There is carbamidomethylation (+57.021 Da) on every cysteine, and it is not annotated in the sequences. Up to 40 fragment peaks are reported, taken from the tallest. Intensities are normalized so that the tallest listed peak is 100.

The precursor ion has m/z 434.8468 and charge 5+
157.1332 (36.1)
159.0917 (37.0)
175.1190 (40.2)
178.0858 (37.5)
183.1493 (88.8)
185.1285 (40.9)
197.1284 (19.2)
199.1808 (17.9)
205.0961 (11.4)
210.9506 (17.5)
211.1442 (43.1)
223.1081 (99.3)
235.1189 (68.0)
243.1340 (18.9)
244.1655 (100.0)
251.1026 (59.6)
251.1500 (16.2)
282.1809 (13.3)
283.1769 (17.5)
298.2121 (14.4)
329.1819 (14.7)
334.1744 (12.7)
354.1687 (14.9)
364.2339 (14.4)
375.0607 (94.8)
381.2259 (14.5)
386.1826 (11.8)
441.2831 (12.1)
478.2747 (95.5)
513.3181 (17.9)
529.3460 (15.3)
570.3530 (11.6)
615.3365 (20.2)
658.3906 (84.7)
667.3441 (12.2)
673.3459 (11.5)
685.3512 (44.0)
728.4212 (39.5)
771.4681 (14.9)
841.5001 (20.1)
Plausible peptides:
- YSPGKTETAPIALILHPHPK, probability 0.90
Mods: none
Error: +1.4 ppm
Cleavages seen: 8 of 19
Organism: Caulobacter vibrioides
Precursor neutral mass: 2169.198 Da
Order not shown by the fragments: Y1-S2, P3-I11, A12-L13, P19-K20
Annotated peaks: y2 244.17, a2 223.11, y4 478.27, b2 251.10, y6 728.42, y5 615.34, y7 841.50, y9^2 513.32, internal-PGK 283.18, y3 381.23, internal-IAL 298.21, internal-ILH 364.23, internal-API 282.18

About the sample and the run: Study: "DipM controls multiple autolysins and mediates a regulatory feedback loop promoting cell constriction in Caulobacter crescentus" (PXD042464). Sample organism: Caulobacter vibrioides. Sample conditions: strain: NA1000 derivative; material: cells; extract: anti-FLAG co-immunoprecipitation after formaldehyde crosslinking. The protein sample was treated with trypsin for digestion. Mass spectrometer Q Exactive Plus, fragmentation HCD.